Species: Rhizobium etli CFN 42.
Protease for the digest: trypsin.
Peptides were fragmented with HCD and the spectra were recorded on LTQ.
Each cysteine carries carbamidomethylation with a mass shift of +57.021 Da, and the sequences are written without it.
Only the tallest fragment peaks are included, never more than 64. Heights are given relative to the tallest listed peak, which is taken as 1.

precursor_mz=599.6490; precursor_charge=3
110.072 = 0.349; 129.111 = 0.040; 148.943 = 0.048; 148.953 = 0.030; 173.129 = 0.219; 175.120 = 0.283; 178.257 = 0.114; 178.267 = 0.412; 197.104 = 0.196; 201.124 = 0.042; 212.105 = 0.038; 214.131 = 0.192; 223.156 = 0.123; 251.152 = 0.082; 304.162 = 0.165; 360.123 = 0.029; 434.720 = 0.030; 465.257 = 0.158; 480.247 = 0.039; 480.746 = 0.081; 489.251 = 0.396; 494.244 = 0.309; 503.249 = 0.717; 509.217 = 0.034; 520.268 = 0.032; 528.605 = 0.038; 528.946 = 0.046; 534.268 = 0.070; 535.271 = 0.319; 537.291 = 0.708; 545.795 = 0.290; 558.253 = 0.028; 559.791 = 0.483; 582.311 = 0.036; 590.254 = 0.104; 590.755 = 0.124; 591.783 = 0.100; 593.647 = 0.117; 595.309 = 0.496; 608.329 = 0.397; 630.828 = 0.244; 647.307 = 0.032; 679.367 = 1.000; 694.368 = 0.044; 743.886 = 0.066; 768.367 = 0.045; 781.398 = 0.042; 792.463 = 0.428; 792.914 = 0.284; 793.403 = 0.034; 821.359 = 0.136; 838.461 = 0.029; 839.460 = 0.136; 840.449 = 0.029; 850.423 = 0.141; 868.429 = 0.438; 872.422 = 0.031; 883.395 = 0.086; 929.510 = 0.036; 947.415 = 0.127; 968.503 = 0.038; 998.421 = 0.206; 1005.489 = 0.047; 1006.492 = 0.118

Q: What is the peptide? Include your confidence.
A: GRPPASQSSHLAAPGAHR
ID confidence: 99%

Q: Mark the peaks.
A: imm. H (110.072) | y1+ (175.120) | b2-NH3+ (197.104) | b2+ (214.131) | int HL-CO (223.156) | int HL (251.152) | b9++ (434.720) | y9++ (465.257) | b10-H2O++ (494.244) | b10++ (503.249) | y5-NH3+ (520.268) | y16+++ (528.605) | y5+ (537.291) | int PASQSS (558.253) | b11++ (559.791) | precursor-H2O+++ (593.647) | b12++ (595.309) | y6+ (608.329) | b13++ (630.828) | y7+ (679.367) | b7+ (694.368) | y15++ (743.886) | b8+ (781.398) | b9-H2O+ (850.423) | b9+ (868.429) | y9+ (929.510) | b10+ (1005.489)